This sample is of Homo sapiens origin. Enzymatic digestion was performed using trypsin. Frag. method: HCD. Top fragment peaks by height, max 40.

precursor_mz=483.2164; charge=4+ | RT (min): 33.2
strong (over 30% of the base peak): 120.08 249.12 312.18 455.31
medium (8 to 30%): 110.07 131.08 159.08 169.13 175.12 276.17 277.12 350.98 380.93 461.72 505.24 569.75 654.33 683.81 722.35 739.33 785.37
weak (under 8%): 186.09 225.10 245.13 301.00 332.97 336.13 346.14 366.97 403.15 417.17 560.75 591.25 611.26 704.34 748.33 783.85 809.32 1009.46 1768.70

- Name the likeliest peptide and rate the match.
  1. FESAEDLESHMQVDHR	secure, 99%

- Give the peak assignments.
  Imm-H: 110.07
Imm-F: 120.08
internal SA-CO: 131.08
internal SA: 159.08
y1: 175.12
internal SH: 225.10
a2: 249.12
b2: 277.12
y2: 312.18
b3-H2O: 346.14
internal SAED: 403.15
b4-H2O: 417.17
y7 2+: 461.72
y8 2+: 505.24
y9-H2O 2+: 560.75
y9 2+: 569.75
y5: 654.33
y11 2+: 683.81
y12-H2O 2+: 739.33
y12 2+: 748.33
y13 2+: 783.85
y6: 785.37
y8: 1009.46

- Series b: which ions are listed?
  b2.

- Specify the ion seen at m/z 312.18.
  The signal at m/z 312.18 corresponds to y2, namely the last 2 residues (HR), charge 1+.

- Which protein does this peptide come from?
  Zinc finger protein 423 (ZNF423, Q2M1K9), residues 1129 to 1144.